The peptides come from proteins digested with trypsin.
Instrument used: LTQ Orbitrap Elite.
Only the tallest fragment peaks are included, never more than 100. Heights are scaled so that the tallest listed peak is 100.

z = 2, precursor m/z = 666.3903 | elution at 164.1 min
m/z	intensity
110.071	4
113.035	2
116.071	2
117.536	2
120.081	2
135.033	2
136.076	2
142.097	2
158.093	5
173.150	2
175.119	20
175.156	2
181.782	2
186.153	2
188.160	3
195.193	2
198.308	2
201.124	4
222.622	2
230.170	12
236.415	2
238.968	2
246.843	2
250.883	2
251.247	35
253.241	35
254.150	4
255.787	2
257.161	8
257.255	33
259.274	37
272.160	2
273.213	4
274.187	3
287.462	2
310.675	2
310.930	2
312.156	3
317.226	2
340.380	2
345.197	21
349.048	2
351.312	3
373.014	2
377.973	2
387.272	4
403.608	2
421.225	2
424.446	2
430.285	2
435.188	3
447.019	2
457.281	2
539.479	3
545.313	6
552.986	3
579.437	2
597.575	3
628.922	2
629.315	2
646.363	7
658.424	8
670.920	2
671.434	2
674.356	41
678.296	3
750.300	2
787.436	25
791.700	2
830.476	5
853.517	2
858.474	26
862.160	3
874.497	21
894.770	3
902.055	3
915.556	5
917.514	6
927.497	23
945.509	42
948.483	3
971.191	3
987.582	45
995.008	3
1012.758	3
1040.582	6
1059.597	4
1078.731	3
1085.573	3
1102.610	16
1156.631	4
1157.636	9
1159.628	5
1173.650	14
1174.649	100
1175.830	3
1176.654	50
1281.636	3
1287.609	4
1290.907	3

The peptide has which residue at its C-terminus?
That is arginine (R).

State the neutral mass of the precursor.
1330.766 Da. Working: subtract the proton mass 1.00728 from the m/z, then multiply by 2.

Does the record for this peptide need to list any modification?
Yes. To be listed: a TMT 6/10/11-plex tag on the N-terminus.

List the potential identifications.
[TMT6plex]-DLSELASIVR
Confidence: 0.99
Runners-up: n/a

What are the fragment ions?
y1-NH3	158.093
y1	175.119
cleaved tag	230.170
int. LAS-H2O	254.150
y2-NH3	257.161
int. LAS	272.160
y2	274.187
b1	345.197
y3	387.272
a2	430.285
y4-NH3	457.281
b3	545.313
a4	646.363
y6	658.424
b4	674.356
b5	787.436
a6	830.476
b6	858.474
y8	874.497
a7	917.514
b7-H2O	927.497
b7	945.509
y9	987.582
b8-H2O	1040.582

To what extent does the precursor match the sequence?
Theoretical m/z = 666.3902, thus error = +0.1 ppm.

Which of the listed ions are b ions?
b1, b3, b4, b5, b6 and b7.

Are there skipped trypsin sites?
There are none.

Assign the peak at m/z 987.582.
The signal at m/z 987.582 corresponds to y9, namely the last 9 residues (LSELASIVR), charge 1+.